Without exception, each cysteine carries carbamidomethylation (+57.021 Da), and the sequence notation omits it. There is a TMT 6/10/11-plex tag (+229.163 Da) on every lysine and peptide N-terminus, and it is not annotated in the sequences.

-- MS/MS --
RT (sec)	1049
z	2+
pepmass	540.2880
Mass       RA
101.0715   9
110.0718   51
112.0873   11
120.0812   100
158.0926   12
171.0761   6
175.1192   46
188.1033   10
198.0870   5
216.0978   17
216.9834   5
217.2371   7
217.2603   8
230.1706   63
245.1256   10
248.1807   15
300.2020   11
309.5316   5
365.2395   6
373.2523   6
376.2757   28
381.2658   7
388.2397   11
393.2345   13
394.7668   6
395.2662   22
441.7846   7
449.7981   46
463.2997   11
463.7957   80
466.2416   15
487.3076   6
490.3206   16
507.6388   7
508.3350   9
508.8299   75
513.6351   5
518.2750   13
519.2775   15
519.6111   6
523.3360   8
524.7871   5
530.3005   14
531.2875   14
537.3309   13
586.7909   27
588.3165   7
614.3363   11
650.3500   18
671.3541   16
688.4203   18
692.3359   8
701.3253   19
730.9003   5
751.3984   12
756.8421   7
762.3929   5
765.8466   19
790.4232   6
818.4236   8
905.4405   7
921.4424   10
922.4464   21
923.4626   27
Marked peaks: 120.08: immonium F, 230.17: intact tag, 175.12: y1+, 671.35: b5+, 466.24: y4+, 531.29: prec-H2O++, 158.09: y1-NH3+, 614.34: b4+, 388.24: b2+, 112.09: immonium R-NH3, 245.13: y2-NH3+, 818.42: b6+, 692.34: y6+
Matches:
  GTPEGFSR [98%]
Theoretical neutral mass: 1078.5610 Da | Explained intensity: 29% | Bond coverage: 5 of 7 | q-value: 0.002 | Organism: Rattus norvegicus | Stretches of unproven order: G1-T2, P3-E4

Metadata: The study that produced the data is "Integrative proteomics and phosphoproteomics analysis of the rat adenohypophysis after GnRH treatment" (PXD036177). Sample source (organism): Rattus norvegicus. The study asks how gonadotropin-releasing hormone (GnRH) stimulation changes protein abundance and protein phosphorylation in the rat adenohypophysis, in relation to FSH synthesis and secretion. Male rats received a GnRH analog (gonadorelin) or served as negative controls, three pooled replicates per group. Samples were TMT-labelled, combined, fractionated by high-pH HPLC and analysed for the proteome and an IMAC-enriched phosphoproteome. Recorded for this sample: material: adenohypophysis; multiplexed conditions: negative control and GnRH (gonadorelin) treated. The proteins had been digested by trypsin. Instrument: Q Exactive HF (fragmentation by HCD).